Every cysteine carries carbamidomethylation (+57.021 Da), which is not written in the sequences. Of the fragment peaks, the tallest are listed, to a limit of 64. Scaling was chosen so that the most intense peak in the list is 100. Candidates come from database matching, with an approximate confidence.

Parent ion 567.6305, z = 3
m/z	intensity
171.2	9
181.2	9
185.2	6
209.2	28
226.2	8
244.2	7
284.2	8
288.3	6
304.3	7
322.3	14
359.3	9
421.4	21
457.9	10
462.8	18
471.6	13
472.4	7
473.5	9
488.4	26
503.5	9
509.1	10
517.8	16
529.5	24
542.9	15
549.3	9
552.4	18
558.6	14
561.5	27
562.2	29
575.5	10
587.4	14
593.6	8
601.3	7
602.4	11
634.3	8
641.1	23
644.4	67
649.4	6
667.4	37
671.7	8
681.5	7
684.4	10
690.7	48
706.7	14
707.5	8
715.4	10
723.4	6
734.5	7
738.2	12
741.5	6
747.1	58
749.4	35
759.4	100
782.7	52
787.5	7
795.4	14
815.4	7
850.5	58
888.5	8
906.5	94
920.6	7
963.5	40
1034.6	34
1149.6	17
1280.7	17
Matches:
1. HAIVMDKFDGVELAR	99%
Modifications: none | Molecular formula: C75H121N21O22S | Calculated monoisotopic mass: 1699.8716 Da | Precursor error: -1.1 ppm | Explained intensity: 67% | Cleavages seen: 12 of 14 | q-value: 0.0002
Ions assigned: 359.3 = y3, 488.4 = y4, 587.4 = y5, 644.4 = y6, 759.4 = y7, 906.5 = y8, 1034.6 = y9, 517.8 = y9(2+), 1149.6 = y10, 575.5 = y10(2+), 1280.7 = y11, 641.1 = y11(2+), 690.7 = y12(2+), 747.1 = y13(2+), 782.7 = y14(2+), 209.2 = b2, 322.3 = b3, 421.4 = b4, 552.4 = b5, 667.4 = b6, 795.4 = b7, 471.6 = b8(2+), 529.5 = b9(2+), 671.7 = b12(2+), 741.5 = y7-H2O, 888.5 = y8-H2O, 509.1 = y9-H2O(2+), 681.5 = y12-H2O(2+), 738.2 = y13-H2O(2+), 304.3 = b3-H2O, 649.4 = b6-H2O, 462.8 = b8-H2O(2+), 181.2 = a2

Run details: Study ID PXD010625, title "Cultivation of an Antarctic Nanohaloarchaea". Sample details: run type: fraction series; organism: Candidatus Nanohaloarchaeum antarcticus with Halorubrum lacusprofundi (enrichment co-culture); material: cells (whole cell protein extract); extract: SDS-PAGE gel slice, in-gel trypsin digest; fraction: gel slice below 52 kDa. Proteolytic enzyme: trypsin. Spectra from Orbitrap Fusion Lumos. Expect fragment mass errors of up to 0.5 m/z.